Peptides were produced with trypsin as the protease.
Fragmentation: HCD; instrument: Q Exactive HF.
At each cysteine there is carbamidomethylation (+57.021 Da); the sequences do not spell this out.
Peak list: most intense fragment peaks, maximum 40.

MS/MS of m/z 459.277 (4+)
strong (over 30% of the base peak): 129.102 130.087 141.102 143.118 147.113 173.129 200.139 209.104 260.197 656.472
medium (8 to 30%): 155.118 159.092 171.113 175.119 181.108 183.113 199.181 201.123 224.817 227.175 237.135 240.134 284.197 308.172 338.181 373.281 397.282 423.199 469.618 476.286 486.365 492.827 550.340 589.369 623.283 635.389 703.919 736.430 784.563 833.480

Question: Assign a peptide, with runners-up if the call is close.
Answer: NLTVHAVDAEKGLLLIK [0.99]

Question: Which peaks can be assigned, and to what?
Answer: 129.102 y1-H2O; 130.087 y1-NH3; 147.113 y1; 200.139 a2; 260.197 y2; 284.197 internal-GLL; 308.172 internal-VHA; 338.181 internal-TVH; 373.281 y3; 397.282 internal-GLLL; 423.199 internal-HAVD; 469.618 y13(3+); 486.365 y4; 492.827 y9(2+); 550.340 y10(2+); 635.389 y12(2+); 656.472 y6; 703.919 y13(2+); 784.563 y7

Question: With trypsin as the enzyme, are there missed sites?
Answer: Yes, 1: after K11.

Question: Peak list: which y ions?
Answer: y1, y2, y3, y4, y6, y7, y9, y10, y12 and y13.

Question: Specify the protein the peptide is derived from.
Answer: Large ribosomal subunit protein uL3 (rplC, A0ABY6IA71), residues 178 to 194.